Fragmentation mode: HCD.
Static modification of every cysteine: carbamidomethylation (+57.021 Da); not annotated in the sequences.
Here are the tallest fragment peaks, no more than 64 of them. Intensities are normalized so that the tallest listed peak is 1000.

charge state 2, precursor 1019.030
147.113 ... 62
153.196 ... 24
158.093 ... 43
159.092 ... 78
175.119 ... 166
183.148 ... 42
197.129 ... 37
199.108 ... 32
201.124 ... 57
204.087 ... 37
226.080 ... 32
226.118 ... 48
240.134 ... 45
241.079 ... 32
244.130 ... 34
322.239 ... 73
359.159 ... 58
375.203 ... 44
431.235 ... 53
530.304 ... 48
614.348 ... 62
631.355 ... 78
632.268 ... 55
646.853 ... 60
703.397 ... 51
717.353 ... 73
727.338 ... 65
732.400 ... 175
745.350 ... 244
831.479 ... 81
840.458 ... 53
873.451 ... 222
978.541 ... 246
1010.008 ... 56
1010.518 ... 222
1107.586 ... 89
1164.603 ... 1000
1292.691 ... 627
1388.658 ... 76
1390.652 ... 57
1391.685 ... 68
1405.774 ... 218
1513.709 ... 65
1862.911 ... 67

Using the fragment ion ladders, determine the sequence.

Precursor neutral mass is 2036.045 Da (m/z 1019.030, charge state 2+).

y series | from C-terminus | start H2O + H+ (19.018):
y1 175.119: +156.101 = R
y3 431.235: +256.116 = possibly Q + Q
y4 530.304: +99.069 = V
y5 631.355: +101.051 = T
y6 732.400: +101.045 = T
y7 831.479: +99.079 = V
y8 978.541: +147.062 = F
y9 1107.586: +129.045 = E
y10 1164.603: +57.017 = G
y11 1292.691: +128.088 = K
y12 1405.774: +113.083 = L/I
Interval from the last y ion to the full peptide (MH+): 631.28 = an unresolved gap

Series: b; read from: N-terminus; start: a proton (1.007):
b2 244.130: +243.123 = possibly D + K, or R + S
b3 359.159: +115.029 = D
b5 632.268: +273.109 = possibly C(+57.02) + L/I, or S + W
b6 745.350: +113.082 = L/I
b7 873.451: +128.101 = K

So far the sequence reads [243.123 Da]D[273.109 Da]LKGEFVTTV[256.116 Da]R, with masses in place of the unread parts. Each L may be isoleucine.

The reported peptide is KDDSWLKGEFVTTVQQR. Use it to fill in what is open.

KD accounts for the 243.123 gap (calc. 243.122).
SW accounts for the 273.109 gap (calc. 273.111).
QQ accounts for the 256.116 gap (calc. 256.117).
Its calculated mass is 2036.033 Da, and the precursor gives 2036.045.

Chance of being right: 99%
Fragment ions: y1-NH3 at 158.093 | immonium W at 159.092 | y1 at 175.119 | int. VT at 201.124 | b2-H2O at 226.118 | b2 at 244.130 | b3 at 359.159 | y3 at 431.235 | y4 at 530.304 | y5 at 631.355 | b5 at 632.268 | y11²⁺ at 646.853 | y12²⁺ at 703.397 | a6 at 717.353 | b6-H2O at 727.338 | y6 at 732.400 | b6 at 745.350 | y7 at 831.479 | b7 at 873.451 | y8 at 978.541 | p-H2O²⁺ at 1010.008 | p-NH3²⁺ at 1010.518 | y9 at 1107.586 | y10 at 1164.603 | y11 at 1292.691 | b12-H2O at 1388.658 | y12 at 1405.774 | b16 at 1862.911